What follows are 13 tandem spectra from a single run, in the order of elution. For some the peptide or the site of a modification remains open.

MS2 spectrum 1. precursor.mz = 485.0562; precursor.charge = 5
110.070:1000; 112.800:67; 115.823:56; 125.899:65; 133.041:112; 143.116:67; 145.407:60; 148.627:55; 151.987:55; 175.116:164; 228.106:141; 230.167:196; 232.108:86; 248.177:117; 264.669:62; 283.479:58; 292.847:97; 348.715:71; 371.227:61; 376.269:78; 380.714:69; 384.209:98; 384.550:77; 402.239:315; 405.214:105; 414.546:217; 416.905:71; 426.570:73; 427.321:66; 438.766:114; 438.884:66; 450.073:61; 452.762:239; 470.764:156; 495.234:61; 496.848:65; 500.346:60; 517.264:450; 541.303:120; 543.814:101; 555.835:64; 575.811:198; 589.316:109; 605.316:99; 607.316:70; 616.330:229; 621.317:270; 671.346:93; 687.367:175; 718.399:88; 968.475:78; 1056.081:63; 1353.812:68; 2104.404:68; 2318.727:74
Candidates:
- (+229.16)-RINM(+15.99)AHLC(+57.02)VIGSHAVN(+0.98)GVAR - 90%
Modified residues: a TMT 6/10/11-plex tag on the N-terminus, oxidation on M4, carbamidomethylation on C8 and deamidation on N16
Precursor mass error: -11.8 ppm
Precursor neutral mass: 2420.245 Da
Peak assignments: y1 175.116, y4 402.239, y5 517.264, y6 616.330, y7 687.367, y10 968.475, b4 2+ 380.714, b7 2+ 541.303, b8 2+ 621.317, b8 3+ 414.546, H immonium 110.070, C(cam) immonium 133.041, tag ion 230.167

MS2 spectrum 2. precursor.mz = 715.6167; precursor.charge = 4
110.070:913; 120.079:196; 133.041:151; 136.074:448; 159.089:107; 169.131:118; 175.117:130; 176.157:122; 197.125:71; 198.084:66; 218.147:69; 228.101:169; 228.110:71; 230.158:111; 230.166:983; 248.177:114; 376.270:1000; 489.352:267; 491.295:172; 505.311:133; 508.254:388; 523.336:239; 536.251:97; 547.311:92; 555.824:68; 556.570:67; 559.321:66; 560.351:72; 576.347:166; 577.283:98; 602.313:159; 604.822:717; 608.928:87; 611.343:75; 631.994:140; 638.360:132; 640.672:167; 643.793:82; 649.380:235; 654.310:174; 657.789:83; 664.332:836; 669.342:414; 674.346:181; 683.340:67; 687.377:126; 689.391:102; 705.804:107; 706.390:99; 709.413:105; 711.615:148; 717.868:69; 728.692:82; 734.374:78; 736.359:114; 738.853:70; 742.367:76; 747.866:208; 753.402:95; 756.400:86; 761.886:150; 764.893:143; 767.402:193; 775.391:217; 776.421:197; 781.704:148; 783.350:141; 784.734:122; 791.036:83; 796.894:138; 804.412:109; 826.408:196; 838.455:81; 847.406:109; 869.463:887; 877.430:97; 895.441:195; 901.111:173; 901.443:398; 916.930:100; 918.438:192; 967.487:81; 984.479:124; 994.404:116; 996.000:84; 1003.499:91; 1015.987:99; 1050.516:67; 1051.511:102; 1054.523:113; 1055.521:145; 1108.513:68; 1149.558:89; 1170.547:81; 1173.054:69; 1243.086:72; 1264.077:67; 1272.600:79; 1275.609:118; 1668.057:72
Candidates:
- (+229.16)-YDVEK(+229.16)DEPVRDAN(+0.98)GYC(+57.02)IK(+229.16) - 99%
Modified residues: a TMT 6/10/11-plex tag on the N-terminus, a TMT 6/10/11-plex tag on K5, deamidation on N13, carbamidomethylation on C16 and a TMT 6/10/11-plex tag on K18
Precursor mass error: -12.3 ppm
Precursor neutral mass: 2858.438 Da
Peak assignments: y1 376.270, y2 489.352, y3 649.380, y5 869.463, y6 984.479, y7 1055.521, y8 1170.547, y11 2+ 761.886, y12 2+ 826.408, y16 3+ 784.734, b2 508.254, b4 736.359, b5 2+ 547.311, b6 2+ 604.822, b7 2+ 669.342, b8 2+ 717.868, b9 2+ 767.402, b11 3+ 602.313, b13 2+ 996.000, b13 3+ 664.332, b14 3+ 683.340, b16 3+ 791.036, b14-NH3 2+ 1015.987, int PVRDAN(+0.98) 654.310, C(cam) immonium 133.041, Y immonium 136.074, tag ion 230.166

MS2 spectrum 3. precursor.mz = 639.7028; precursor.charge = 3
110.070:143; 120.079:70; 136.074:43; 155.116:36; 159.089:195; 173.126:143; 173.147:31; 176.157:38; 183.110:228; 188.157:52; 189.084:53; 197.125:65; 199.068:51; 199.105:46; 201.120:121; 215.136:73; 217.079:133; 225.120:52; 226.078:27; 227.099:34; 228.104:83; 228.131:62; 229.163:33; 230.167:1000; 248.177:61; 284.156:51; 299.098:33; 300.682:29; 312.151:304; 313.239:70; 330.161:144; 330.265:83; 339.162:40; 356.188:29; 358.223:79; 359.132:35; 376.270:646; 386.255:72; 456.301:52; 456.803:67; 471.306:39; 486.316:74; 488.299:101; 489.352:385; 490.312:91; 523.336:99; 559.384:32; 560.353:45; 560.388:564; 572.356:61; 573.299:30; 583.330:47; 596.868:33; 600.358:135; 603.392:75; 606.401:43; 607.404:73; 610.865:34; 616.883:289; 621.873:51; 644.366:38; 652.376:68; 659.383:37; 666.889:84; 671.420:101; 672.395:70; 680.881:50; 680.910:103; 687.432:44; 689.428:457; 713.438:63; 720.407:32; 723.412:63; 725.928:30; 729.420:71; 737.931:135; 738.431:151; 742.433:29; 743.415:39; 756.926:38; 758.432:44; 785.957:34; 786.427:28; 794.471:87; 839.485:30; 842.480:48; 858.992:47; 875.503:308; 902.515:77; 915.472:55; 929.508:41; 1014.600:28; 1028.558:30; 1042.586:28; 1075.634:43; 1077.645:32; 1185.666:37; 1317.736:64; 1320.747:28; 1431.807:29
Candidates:
- LSELNQK(+229.16)WEALK(+229.16) - 99%
Modified residues: a TMT 6/10/11-plex tag on K7 and a TMT 6/10/11-plex tag on K12
Precursor mass error: -14.1 ppm
Precursor neutral mass: 1916.087 Da
Peak assignments: y1 376.270, y2 489.352, y3 560.388, y4 689.428, y5 875.503, y6 2+ 616.883, y7 2+ 680.910, y8 2+ 737.931, y9 2+ 794.471, y10 2+ 858.992, y11 2+ 902.515, b2 201.120, b3 330.161, b7 1042.586, y4-H2O 671.420, y7-NH3 2+ 672.395, y8-NH3 2+ 729.420, y9-NH3 2+ 785.957, b2-H2O 183.110, b3-H2O 312.151, a2 173.126, a7 1014.600, int SE-CO 189.084, int SE-H2O 199.068, int SE 217.079, int LN 228.131, int LNQ 356.188, int QK(+229.16) 486.316, int NQK(+229.16) 600.358, int LNQK(+229.16) 713.438, W immonium 159.089, tag ion 230.167, y8 2+ M+1 738.431

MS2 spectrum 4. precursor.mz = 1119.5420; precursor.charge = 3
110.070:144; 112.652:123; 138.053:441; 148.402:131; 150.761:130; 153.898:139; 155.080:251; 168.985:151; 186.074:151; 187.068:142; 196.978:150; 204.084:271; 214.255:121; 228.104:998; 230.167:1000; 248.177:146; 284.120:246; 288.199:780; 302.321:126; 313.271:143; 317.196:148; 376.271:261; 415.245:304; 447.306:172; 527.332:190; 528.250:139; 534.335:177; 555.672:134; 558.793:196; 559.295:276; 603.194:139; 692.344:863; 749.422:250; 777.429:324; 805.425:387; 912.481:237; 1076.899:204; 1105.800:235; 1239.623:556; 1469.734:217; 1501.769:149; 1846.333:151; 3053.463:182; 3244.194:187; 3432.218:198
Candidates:
- (+229.16)-SPIM(+15.99)NTNLETGELPGESTPTEYSQSAK(+229.16) with an M+1 precursor - 80%
Precursor neutral mass: 3355.604 Da (M+1 peak)
Peak assignments: y1 376.271, y2 447.306, y3 534.335, y5 749.422, y6 912.481, y9 1239.623, b1 317.196, b3 527.332, tag ion 230.167

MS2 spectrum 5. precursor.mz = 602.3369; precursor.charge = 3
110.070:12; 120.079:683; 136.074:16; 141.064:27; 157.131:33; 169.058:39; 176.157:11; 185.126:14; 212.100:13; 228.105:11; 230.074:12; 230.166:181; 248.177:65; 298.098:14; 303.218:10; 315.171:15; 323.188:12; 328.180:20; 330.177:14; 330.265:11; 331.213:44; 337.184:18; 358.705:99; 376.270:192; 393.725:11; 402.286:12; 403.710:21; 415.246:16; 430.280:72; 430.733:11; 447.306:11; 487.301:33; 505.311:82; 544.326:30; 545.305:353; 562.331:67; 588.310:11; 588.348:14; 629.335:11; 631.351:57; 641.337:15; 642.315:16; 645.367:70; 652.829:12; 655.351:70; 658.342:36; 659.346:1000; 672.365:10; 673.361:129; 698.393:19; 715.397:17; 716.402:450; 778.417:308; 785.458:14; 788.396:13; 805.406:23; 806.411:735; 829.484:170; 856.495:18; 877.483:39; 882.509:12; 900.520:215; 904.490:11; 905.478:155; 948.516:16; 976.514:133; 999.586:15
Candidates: no confident match
Precursor neutral mass: 1803.989 Da

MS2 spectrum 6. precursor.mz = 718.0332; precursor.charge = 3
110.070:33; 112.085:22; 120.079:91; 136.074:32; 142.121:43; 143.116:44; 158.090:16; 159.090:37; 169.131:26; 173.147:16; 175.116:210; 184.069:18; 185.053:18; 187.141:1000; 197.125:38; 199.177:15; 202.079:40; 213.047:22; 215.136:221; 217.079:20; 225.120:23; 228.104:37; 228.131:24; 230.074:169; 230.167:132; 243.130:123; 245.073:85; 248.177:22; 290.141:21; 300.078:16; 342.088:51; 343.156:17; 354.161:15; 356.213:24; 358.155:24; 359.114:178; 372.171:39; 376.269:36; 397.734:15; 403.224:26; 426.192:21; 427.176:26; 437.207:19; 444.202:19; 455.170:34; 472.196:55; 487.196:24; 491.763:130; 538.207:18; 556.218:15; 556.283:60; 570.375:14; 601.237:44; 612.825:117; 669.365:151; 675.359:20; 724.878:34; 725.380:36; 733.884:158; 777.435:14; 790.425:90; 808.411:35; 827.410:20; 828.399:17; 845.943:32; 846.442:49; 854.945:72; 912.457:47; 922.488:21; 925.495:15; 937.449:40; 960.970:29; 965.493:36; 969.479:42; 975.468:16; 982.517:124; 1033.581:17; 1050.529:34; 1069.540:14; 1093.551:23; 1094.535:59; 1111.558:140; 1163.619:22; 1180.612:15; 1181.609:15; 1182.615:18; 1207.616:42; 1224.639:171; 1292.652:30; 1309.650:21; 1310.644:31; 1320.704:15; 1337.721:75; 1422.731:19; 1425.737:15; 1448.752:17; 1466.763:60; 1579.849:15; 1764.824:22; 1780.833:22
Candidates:
- TLNDELEIIEGMK(+229.16)FDR - 99%
Modified residues: a TMT 6/10/11-plex tag on K13
Precursor mass error: -14.2 ppm
Precursor neutral mass: 2151.078 Da
Peak assignments: y1 175.116, y2 290.141, y3 437.207, y4 2+ 397.734, y5 925.495, y6 982.517, y6 2+ 491.763, y7 1111.558, y7 2+ 556.283, y8 1224.639, y8 2+ 612.825, y9 1337.721, y9 2+ 669.365, y10 1466.763, y10 2+ 733.884, y11 1579.849, y11 2+ 790.425, y12 2+ 854.945, y13 2+ 912.457, y14 2+ 969.479, b2 215.136, b4 444.202, y1-NH3 158.090, y4-NH3 777.435, y6-NH3 965.493, y7-H2O 1093.551, y7-NH3 1094.535, y8-NH3 1207.616, y9-NH3 1320.704, y10-H2O 1448.752, y10-H2O 2+ 724.878, y12-H2O 2+ 845.943, y14-NH3 2+ 960.970, b2-H2O 197.125, b4-H2O 426.192, b4-NH3 427.176, b5-NH3 556.218, a2 187.141, int ND-CO 202.079, int DE-CO 217.079, int EL-H2O 225.120, int LN 228.131, int ND 230.074, int EL 243.130, int DE 245.073, int LND 343.156, int ELE-H2O 354.161, int LEI 356.213, int DEL 358.155, int NDE 359.114, int ELE 372.171, int LNDE 472.196, int DELE 487.196, int EGMK(+229.16) 675.359, R-NH3 immonium 112.085, F immonium 120.079, tag ion 230.167, y10-H2O 2+ M+1 725.380, y12-H2O 2+ M+1 846.442

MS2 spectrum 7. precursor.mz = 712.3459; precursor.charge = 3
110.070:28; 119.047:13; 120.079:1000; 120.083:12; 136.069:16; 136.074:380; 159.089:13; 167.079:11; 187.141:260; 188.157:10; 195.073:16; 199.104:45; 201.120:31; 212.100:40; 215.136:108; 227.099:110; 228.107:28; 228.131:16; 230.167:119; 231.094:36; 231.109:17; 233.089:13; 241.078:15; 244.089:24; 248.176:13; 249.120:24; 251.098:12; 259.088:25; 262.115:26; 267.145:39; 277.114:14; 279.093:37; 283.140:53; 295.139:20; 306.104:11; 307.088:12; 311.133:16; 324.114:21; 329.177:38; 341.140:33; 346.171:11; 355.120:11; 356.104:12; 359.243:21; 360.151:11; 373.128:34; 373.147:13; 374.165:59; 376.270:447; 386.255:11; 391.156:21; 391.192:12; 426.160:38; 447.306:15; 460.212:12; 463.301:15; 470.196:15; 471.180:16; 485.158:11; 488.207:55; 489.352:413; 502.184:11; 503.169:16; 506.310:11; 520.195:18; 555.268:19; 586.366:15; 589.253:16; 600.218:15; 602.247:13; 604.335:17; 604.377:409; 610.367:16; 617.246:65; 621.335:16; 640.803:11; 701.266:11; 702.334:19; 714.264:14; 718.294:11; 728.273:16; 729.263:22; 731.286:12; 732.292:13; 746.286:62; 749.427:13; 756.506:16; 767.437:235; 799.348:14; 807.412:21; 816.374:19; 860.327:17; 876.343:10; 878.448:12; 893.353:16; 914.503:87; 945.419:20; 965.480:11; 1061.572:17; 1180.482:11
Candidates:
- TLNPEFNEEFFYDIK(+229.16) - 99%
Modified residues: a TMT 6/10/11-plex tag on K15
Precursor mass error: -14.2 ppm
Precursor neutral mass: 2134.016 Da
Peak assignments: y1 376.270, y2 489.352, y3 604.377, y4 767.437, y5 914.503, y6 1061.572, b2 215.136, b3 329.177, b5 555.268, b6 702.334, b7 816.374, b8 945.419, y1-NH3 359.243, y3-H2O 586.366, y4-H2O 749.427, b7-NH3 799.348, a2 187.141, int PE-CO 199.104, int NP 212.100, int PE 227.099, int LN 228.131, int EE-CO 231.094, int EE-H2O 241.078, int NE 244.089, int EF-CO 249.120, int YD-CO 251.098, int EE 259.088, int FN 262.115, int FF-CO 267.145, int EF 277.114, int YD 279.093, int FY-CO 283.140, int FF 295.139, int FY 311.133, int NPE 341.140, int NEE-H2O 355.120, int NEE 373.128, int EFN-H2O 373.147, int PEF 374.165, int EFN 391.156, int FYD 426.160, int NPEF 488.207, int EFNE 520.195, int PEFNE 617.246, int PEFNEE 746.286, F immonium 120.079, Y immonium 136.074, tag ion 230.167

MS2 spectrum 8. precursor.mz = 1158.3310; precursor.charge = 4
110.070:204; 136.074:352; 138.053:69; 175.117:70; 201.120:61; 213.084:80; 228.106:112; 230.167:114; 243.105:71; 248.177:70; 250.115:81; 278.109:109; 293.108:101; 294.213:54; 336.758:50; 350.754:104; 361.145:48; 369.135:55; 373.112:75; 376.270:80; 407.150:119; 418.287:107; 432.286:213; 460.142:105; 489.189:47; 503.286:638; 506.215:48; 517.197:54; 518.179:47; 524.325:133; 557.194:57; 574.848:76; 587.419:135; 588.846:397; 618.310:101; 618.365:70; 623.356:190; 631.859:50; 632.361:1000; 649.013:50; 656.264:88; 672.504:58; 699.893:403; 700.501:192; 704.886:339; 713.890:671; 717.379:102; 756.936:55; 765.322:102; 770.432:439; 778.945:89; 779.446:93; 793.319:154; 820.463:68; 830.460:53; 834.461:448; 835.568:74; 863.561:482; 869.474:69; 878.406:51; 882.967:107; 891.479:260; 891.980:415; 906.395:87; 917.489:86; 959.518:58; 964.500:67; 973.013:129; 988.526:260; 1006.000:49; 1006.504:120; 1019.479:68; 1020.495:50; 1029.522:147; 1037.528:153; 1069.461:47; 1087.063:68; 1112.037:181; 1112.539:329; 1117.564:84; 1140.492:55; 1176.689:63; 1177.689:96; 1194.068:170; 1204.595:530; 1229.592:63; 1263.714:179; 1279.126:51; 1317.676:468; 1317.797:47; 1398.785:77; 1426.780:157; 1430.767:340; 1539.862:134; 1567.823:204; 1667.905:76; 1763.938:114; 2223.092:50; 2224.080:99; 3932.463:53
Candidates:
- (+229.16)-K(+229.16)LYPSESYLQNYEVAYPDC(+57.02)SPVHLISEASLVDLNTR with an M+1 precursor - 99%
Modified residues: a TMT 6/10/11-plex tag on the N-terminus, a TMT 6/10/11-plex tag on K1 and carbamidomethylation on C19
Precursor neutral mass: 4629.295 Da (M+1 peak)
Peak assignments: y1 175.117, y4 503.286, y5 618.310, y6 717.379, y7 830.460, y8 917.489, y9 988.526, y10 1117.564, y11 1204.595, y12 1317.676, y13 1430.767, y14 1567.823, y16 1763.938, y18 2+ 1006.000, y20 2+ 1112.037, b1 587.419, b1 2+ 294.213, b2 700.501, b2 2+ 350.754, b3 863.561, b3 2+ 432.286, b5 2+ 524.325, b6 1176.689, b6 2+ 588.846, b7 1263.714, b7 2+ 632.361, b8 1426.780, b8 2+ 713.890, b9 1539.862, b9 2+ 770.432, b10 1667.905, b10 2+ 834.461, b11 2+ 891.479, b12 2+ 973.013, b13 2+ 1037.528, b14 2+ 1087.063, b7-H2O 2+ 623.356, b8-H2O 2+ 704.886, b11-NH3 2+ 882.967, b12-NH3 2+ 964.500, a2 672.504, a3 835.568, a8 1398.785, int IS 201.120, int PD 213.084, int QN 243.105, int NY-CO 250.115, int NY 278.109, int YE 293.108, int PDC(+57.02) 373.112, int NYE 407.150, int PDC(+57.02)S 460.142, int NYEV 506.215, int PDC(+57.02)SP 557.194, int PDC(+57.02)SPV 656.264, H immonium 110.070, Y immonium 136.074, tag ion 230.167, b11 2+ M+1 891.980, y18 2+ M+1 1006.504, y20 2+ M+1 1112.539, b6 M+1 1177.689

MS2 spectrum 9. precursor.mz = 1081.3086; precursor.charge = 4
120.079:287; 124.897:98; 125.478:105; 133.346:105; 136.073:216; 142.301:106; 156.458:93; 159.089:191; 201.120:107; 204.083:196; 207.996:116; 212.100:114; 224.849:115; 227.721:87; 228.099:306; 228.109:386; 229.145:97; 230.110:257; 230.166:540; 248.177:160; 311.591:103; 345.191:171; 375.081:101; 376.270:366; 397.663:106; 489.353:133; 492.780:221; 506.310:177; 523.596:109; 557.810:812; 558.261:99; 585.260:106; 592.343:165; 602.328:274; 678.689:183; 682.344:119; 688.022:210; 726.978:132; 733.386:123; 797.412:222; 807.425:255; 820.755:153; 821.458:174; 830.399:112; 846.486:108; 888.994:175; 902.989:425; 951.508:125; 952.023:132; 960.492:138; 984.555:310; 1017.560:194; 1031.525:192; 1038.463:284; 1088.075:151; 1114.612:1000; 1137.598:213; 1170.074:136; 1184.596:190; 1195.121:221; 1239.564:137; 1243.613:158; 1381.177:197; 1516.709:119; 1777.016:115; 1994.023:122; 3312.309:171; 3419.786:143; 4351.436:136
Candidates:
- (+229.16)-YLHLLDGK(+229.16)ENYPC(+57.02)LVDAEGDVISFPPITNSEK(+229.16) with an M+1 precursor - 90%
Modified residues: a TMT 6/10/11-plex tag on the N-terminus, a TMT 6/10/11-plex tag on K8, carbamidomethylation on C13 and a TMT 6/10/11-plex tag on K32
Precursor neutral mass: 4321.205 Da (M+1 peak)
Peak assignments: y1 376.270, y3 592.343, y5 807.425, y7 1017.560, y8 1114.612, y8 2+ 557.810, b2 506.310, b6 984.555, b6 2+ 492.780, b10 2+ 821.458, b11 2+ 902.989, b11 3+ 602.328, b12 2+ 951.508, b13 2+ 1031.525, b13 3+ 688.022, b14 2+ 1088.075, b15 2+ 1137.598, b16 2+ 1195.121, b17 3+ 820.755, b20 2+ 1381.177, int IS 201.120, int PC(+57.02)LVD 585.260, F immonium 120.079, Y immonium 136.073, tag ion 230.166

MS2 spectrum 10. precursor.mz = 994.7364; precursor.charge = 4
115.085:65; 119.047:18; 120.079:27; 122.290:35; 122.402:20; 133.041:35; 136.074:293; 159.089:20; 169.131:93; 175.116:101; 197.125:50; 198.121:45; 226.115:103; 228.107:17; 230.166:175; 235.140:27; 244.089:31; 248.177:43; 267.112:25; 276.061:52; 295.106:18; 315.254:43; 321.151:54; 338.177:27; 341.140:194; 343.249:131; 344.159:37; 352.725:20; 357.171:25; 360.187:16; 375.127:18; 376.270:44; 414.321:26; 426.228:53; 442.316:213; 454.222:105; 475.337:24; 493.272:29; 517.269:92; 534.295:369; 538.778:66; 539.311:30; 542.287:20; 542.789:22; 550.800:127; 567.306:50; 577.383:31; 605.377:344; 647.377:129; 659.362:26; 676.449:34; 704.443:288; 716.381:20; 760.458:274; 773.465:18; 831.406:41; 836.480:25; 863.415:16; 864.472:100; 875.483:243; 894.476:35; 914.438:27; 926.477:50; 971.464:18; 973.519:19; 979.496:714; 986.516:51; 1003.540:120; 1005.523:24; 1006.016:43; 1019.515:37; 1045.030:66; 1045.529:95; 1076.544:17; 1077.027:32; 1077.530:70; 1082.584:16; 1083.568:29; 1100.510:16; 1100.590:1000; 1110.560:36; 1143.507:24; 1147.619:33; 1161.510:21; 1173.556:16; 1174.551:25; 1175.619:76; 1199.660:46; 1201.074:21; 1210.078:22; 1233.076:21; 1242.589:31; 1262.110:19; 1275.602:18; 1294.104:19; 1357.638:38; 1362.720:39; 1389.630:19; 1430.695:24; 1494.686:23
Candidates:
- (+229.16)-LVYVC(+57.02)DPVM(+15.99)GDK(+229.16)WN(+0.98)GEGSMYVPQDLLPVYR - 90%
Modified residues: a TMT 6/10/11-plex tag on the N-terminus, carbamidomethylation on C5, oxidation on M9, a TMT 6/10/11-plex tag on K12 and deamidation on N14
Precursor mass error: -12.5 ppm
Precursor neutral mass: 3974.916 Da
Peak assignments: y1 175.116, y2 338.177, y4 534.295, y5 647.377, y6 760.458, y7 875.483, y8 1003.540, y9 1100.590, y9 2+ 550.800, y10 1199.660, y11 1362.720, b1 343.249, b2 442.316, b3 605.377, b4 704.443, b5 864.472, b6 979.496, b7 1076.544, b8 1175.619, b11 1494.686, b12 2+ 926.477, b13 2+ 1019.515, b14 2+ 1077.027, y2-NH3 321.151, y4-NH3 517.269, y8-NH3 986.516, y8-H2O 2+ 493.272, y9-H2O 1082.584, y9-NH3 1083.568, y9-NH3 2+ 542.287, b11-CH4SO 1430.695, b18-H2O 2+ 1233.076, a1 315.254, a2 414.321, a3 577.383, a4 676.449, a5 836.480, a8 1147.619, int PV-CO 169.131, int PV 197.125, int PQ-CO 198.121, int PQ 226.115, int QD 244.089, int MY-CO 267.112, int C(+57.02)D 276.061, int MY 295.106, int PQD 341.140, int PVM(+15.99) 344.159, int QDL 357.171, int YVP 360.187, int VC(+57.02)D 375.127, int PQDL 454.222, int PQDLL 567.306, int DK(+229.16)W 659.362, int GDK(+229.16)W 716.381, C(cam) immonium 133.041, Y immonium 136.074, W immonium 159.089, tag ion 230.166, y9-NH3 2+ M+1 542.789, b14 2+ M+1 1077.530

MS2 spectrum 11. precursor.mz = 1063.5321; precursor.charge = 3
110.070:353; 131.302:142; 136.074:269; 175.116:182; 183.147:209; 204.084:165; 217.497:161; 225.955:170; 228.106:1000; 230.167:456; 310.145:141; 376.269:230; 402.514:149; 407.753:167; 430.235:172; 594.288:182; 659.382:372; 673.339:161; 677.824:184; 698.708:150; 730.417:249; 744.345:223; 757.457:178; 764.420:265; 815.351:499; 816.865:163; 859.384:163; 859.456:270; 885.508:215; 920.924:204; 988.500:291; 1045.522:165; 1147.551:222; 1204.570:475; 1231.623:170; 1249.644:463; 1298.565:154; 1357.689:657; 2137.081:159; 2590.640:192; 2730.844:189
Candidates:
- (+229.16)-VSTAAAEETDIDAVEVPLPGNDILEFSR with an M+1 precursor - 90%
Modified residues: a TMT 6/10/11-plex tag on the N-terminus
Precursor neutral mass: 3187.574 Da (M+1 peak)
Peak assignments: y1 175.116, y6 764.420, y10 1147.551, y12 1357.689, b5 659.382, b6 730.417, b7 859.456, b8 988.500, b10 1204.570, tag ion 230.167

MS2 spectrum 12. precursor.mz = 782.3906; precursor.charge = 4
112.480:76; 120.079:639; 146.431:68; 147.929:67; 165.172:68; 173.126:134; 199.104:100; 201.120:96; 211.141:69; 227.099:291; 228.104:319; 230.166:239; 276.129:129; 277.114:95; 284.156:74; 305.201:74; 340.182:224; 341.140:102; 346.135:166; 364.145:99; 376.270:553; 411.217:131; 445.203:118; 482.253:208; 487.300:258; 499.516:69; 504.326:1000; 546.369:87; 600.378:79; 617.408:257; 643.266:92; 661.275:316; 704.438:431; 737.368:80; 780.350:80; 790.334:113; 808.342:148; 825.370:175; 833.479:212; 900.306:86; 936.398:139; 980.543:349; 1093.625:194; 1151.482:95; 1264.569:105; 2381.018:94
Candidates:
- SPLM(+15.99)SEFQSQISSNPELAAIFESIQK(+229.16) - 95%
Modified residues: oxidation on M4 and a TMT 6/10/11-plex tag on K26
Precursor mass error: -14.7 ppm
Precursor neutral mass: 3125.533 Da
Peak assignments: y1 376.270, y2 504.326, y3 617.408, y4 704.438, y5 833.479, y6 980.543, y7 1093.625, b4 445.203, b6 661.275, b7 808.342, b8 936.398, b10 1151.482, b11 1264.569, y2-NH3 487.300, y3-NH3 600.378, b6-H2O 643.266, b7-H2O 790.334, a7 780.350, int IS-CO 173.126, int PE-CO 199.104, int IS 201.120, int PL 211.141, int PE 227.099, int FQ 276.129, int EF 277.114, int PEL 340.182, int NPE 341.140, int SEF-H2O 346.135, int SEF 364.145, int PELA 411.217, int PELAA 482.253, F immonium 120.079, tag ion 230.166

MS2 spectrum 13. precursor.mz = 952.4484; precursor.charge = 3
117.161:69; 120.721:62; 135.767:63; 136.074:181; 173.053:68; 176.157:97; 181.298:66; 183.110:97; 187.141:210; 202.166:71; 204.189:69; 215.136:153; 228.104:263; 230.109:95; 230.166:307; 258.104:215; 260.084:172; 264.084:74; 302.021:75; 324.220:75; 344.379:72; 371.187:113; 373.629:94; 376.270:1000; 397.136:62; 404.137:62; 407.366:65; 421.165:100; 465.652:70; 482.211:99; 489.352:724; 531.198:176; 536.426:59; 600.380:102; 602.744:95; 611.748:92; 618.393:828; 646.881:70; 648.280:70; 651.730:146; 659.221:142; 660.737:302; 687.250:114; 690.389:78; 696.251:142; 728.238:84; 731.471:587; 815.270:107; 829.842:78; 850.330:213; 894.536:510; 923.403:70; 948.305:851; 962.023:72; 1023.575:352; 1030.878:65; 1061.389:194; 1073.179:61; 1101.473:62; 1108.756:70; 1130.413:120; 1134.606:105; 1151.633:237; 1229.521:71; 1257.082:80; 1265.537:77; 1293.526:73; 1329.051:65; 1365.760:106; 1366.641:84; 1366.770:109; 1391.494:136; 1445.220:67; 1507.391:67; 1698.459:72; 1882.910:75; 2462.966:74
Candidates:
- (+229.16)-S(+79.97)M(+15.99)DSSDLSDGAVTLQEYLELK(+229.16) - 98%
Modified residues: a TMT 6/10/11-plex tag on the N-terminus, phosphorylation on S1, oxidation on M2 and a TMT 6/10/11-plex tag on K21
Precursor mass error: -12.8 ppm
Precursor neutral mass: 2854.323 Da
Peak assignments: y1 376.270, y2 489.352, y3 618.393, y4 731.471, y5 894.536, y6 1023.575, y7 1151.633, y9 1365.760, b3 659.221, b6 948.305, b7 1061.389, b11 1391.494, y3-H2O 600.380, y7-NH3 1134.606, b4-H3PO4 648.280, b4-H2O 728.238, b5-H2O 815.270, b6-H3PO4 850.330, b8-H2O 1130.413, b11-H3PO4 1293.526, int DG 173.053, int TL-CO 187.141, int TL 215.136, int QE-CO 230.109, int QE 258.104, int SDG 260.084, int LQE 371.187, int QEY 421.165, Y immonium 136.074, tag ion 230.166, y9 M+1 1366.770

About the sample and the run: Source organism: Mus musculus. The study tests whether sitagliptin, an antidiabetic drug, reduces L-dopa-induced dyskinesia in a mouse model of Parkinson's disease made by unilateral 6-OHDA lesion. Lesioned mice received L-dopa with vehicle or with sitagliptin for 11 days, and striatal proteomes were compared by TMT 11-plex labelling with high-pH fractionation. The sample: run type: fraction series; material: striatum; mixed conditions: vehicle + L-dopa and sitagliptin + L-dopa; fraction: fraction 09. The enzyme used for digestion was trypsin. Instrument: Orbitrap Exploris 240 (fragmentation by HCD).